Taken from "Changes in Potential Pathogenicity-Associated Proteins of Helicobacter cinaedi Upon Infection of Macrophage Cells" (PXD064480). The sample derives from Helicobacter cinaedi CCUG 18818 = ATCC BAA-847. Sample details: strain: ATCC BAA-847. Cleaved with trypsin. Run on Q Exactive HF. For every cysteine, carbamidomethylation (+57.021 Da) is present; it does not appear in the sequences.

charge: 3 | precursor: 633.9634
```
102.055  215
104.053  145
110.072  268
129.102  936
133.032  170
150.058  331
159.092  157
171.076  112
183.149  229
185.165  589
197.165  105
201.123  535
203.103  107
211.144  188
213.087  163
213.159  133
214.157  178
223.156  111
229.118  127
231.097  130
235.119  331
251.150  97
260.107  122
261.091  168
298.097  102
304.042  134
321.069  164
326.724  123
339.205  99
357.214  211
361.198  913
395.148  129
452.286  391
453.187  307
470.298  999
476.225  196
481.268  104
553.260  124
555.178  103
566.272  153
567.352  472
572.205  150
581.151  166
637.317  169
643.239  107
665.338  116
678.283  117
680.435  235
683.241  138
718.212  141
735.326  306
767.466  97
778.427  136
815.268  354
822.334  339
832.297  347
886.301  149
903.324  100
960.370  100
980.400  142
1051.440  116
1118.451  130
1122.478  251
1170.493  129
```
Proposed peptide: DLKLPISTEAPHCCQM
P(correct): 99%
Elemental formula: C79H130N22O26S3 | Calculated monoisotopic mass: 1898.8689 Da | Mass error: -0.3 ppm | Backbone bonds with an ion: 9 of 15 | Neutral mass: 1898.868 Da | Order taken from the database: D1-L2, T8-E9, P11-Q15
Explained peaks: y1 150.058 | y6 832.297 | y7 903.324 | b2 229.118 | b3 357.214 | b4 470.298 | b5 567.352 | b6 680.435 | b7 767.466 | y2-H2O 260.107 | y2-NH3 261.091 | y4-NH3 581.151 | y5-NH3 718.212 | y6-NH3 815.268 | y7-NH3 886.301 | b3-H2O 339.205 | b4-H2O 452.286 | a2 201.123 | internal PHC 395.148 | internal PHCC 555.178 | internal PHCCQ 683.241 | immonium E 102.055 | immonium M 104.053 | immonium H 110.072